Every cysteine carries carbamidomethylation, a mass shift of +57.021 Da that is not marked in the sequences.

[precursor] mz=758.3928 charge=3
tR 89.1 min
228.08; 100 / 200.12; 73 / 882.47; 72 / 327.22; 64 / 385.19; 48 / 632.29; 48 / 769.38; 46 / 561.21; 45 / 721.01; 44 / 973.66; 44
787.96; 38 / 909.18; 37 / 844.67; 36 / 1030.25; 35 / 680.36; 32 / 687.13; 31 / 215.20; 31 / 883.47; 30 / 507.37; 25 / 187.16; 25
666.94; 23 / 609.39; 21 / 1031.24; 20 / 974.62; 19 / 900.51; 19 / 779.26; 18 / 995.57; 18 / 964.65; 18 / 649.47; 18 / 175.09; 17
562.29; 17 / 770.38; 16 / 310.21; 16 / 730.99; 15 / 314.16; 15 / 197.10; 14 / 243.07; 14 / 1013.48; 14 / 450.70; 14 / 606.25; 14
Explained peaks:
| m/z | ion |
|---|---|
| 175.09 | y1 |
| 561.21 | y5 |
| 632.29 | y6 |
| 769.38 | y7 |
| 385.19 | y7^2 |
| 900.51 | y8 |
| 450.70 | y8^2 |
| 1013.48 | y9 |
| 507.37 | y9^2 |
| 666.94 | y12^2 |
| 730.99 | y13^2 |
| 787.96 | y14^2 |
| 844.67 | y15^2 |
| 909.18 | y16^2 |
| 973.66 | y17^2 |
| 649.47 | y17^3 |
| 1030.25 | y18^2 |
| 721.01 | y19^3 |
| 215.20 | b2 |
| 995.57 | y9-H2O |
| 964.65 | y17-H2O^2 |
| 197.10 | b2-H2O |
| 310.21 | b3-H2O |
| 187.16 | a2 |
| 687.13 | y18^3 or b12^2 |
| 562.29 | y5 M+1 |
| 770.38 | y7 M+1 |
Proposed peptide: LTLEEINKGFDLMHAGESIR
How sure: confident
Modified residues: none
Chemical formula: C99H161N27O32S
Theoretical neutral mass: 2272.1522 Da
Precursor mass error: +1.9 ppm
Cleavages seen: 14 of 19
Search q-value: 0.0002
Neutral mass: 2272.157 Da
Order not shown by the fragments: G9-D11, G16-I19

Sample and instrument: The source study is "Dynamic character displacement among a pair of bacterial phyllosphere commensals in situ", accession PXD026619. Species listed for the study: Rhizobium sp. Leaf68 and Sphingomonas sp. Leaf257. Enzymatic digestion was performed using trypsin. Acquisition: HCD on Orbitrap Fusion. Fragment m/z values are accurate only to about 0.5.